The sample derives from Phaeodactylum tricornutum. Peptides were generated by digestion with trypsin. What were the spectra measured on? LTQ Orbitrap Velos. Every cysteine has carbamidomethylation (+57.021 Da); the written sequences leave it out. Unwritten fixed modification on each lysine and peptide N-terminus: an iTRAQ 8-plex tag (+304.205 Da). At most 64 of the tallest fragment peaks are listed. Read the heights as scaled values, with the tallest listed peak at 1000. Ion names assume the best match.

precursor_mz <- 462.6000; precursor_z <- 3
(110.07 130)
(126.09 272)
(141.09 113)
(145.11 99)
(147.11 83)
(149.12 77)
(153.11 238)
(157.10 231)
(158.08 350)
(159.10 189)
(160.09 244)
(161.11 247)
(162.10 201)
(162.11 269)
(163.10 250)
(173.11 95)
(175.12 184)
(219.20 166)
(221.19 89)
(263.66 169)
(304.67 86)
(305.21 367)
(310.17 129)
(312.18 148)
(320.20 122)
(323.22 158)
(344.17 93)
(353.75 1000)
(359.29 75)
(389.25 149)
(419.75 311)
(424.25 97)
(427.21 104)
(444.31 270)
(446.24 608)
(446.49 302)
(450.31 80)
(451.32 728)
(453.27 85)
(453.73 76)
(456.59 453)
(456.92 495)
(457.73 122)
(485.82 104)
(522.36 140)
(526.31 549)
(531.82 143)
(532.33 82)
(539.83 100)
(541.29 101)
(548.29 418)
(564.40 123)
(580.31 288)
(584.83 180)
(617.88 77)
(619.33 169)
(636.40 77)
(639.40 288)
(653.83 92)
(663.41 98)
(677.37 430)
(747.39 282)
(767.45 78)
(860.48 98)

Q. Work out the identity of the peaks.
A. 175.12 is y1, 389.25 is y3, 526.31 is y4, 263.66 is y4²⁺, 639.40 is y5, 320.20 is y5²⁺, 767.45 is y6, 419.75 is y7²⁺, 548.29 is b3, 619.33 is b4, 747.39 is b5, 860.48 is b6, 541.29 is b8-NH3²⁺, 456.59 is precursor-H2O³⁺, 456.92 is precursor-NH3³⁺, 110.07 is immonium H

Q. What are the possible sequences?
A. GADAQLHTLR, probability 0.99

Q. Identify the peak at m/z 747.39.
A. That peak, m/z 747.39, is b5: the first 5 residues (GADAQ), charge 1+.

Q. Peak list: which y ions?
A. y1, y3, y4, y5, y6 and y7.

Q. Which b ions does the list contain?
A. b3, b4, b5 and b6.